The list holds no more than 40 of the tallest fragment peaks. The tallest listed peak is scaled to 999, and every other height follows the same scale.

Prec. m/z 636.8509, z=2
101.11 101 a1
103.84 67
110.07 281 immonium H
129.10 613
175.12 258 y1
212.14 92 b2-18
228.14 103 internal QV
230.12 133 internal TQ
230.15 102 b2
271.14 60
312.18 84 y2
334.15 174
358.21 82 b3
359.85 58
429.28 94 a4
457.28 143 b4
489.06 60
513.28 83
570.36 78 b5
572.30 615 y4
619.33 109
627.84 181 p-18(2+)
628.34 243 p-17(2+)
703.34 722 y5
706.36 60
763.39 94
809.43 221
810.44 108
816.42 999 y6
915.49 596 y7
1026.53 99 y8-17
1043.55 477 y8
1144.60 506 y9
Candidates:
1) KTQVIMPYHR (99%)
Modifications: none | Formula: C57H93N17O14S | Theoretical neutral mass: 1271.6809 Da | Precursor mass error: +5.0 ppm | Matched intensity: 78% | Cleavages seen: 8 of 9 | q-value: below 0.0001 | Measured neutral mass: 1271.687 Da | Residues whose order the peaks leave open: P7-Y8

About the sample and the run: Sample details: material: cells; genotype: wild type; treatment: electron donor: ethanol; dose: 20 mM; medium: sulfate basal medium with cobalt and vitamin B12; time: mid-exponential phase. Digestion of the proteins employed trypsin. Instrument: Orbitrap Exploris 480; fragmentation: HCD.